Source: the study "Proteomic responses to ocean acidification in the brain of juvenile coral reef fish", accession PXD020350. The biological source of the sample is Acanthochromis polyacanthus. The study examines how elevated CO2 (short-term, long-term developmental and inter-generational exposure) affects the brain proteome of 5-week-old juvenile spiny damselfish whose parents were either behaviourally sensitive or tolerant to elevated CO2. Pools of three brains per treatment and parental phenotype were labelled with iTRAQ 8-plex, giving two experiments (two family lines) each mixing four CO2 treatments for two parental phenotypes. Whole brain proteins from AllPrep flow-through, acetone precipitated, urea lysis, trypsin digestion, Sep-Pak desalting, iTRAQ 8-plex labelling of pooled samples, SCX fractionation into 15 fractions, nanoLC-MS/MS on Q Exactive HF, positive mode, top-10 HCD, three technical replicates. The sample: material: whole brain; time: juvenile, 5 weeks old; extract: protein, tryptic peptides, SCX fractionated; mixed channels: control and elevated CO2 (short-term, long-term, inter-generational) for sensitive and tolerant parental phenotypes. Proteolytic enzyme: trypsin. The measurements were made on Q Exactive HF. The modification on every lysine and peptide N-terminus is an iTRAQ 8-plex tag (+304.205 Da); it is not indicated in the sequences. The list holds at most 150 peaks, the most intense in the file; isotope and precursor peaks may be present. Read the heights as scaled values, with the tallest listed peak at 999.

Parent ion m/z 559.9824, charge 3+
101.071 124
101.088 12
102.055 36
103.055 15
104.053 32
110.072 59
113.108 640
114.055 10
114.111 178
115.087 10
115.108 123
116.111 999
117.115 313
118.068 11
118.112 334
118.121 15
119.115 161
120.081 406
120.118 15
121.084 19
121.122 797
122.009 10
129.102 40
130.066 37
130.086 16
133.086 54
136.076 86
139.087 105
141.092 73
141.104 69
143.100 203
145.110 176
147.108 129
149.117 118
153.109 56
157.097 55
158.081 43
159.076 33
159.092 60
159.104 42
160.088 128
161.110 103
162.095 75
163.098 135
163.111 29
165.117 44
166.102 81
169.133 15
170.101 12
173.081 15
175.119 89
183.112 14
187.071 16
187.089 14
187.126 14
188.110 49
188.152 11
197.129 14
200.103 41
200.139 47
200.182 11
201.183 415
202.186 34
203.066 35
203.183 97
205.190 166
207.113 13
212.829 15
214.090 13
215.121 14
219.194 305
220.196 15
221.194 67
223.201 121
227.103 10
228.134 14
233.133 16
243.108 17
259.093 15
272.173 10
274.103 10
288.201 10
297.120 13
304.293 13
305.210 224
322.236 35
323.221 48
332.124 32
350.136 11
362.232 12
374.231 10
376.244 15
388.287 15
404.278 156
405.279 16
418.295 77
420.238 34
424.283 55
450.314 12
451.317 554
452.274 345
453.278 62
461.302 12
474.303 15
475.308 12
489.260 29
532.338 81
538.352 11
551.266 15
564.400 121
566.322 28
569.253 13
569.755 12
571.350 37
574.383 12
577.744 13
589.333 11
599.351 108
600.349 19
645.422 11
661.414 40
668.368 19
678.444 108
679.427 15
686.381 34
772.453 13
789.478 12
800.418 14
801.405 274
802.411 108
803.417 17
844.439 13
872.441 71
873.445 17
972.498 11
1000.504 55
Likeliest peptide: FFSDAQNLK, confident, 99%
Share of listed intensity explained: 54%
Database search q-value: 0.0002
Protein match: Solute carrier family 3 member 2b (A0A3Q1HU89)
Protein's organism: Acanthochromis polyacanthus
Observed mass: 1676.925 Da
Order not fixed by the main ion series: none
Interpreted peaks:
116.111,reporter ion
121.122,reporter ion
113.108,reporter ion
451.317,y1
452.274,b1
118.112,reporter ion
117.115,reporter ion
801.405,b4
305.210,whole tag
114.111,reporter ion
119.115,reporter ion
101.071,Imm-Q
115.108,reporter ion
564.400,y2
802.411,b4 M+1
678.444,y3
599.351,b2
872.441,b5
453.278,b1 M+1
1000.504,b6
424.283,a1
661.414,y3-NH3
571.350,a2
686.381,b3
332.124,internal FSD-H2O
600.349,b2 M+1
668.368,b3-H2O
803.417,b4 M+2
873.445,b5 M+1
120.118,reporter ion
118.121,reporter ion
789.478,y4-NH3
350.136,internal FSD
274.103,internal SDA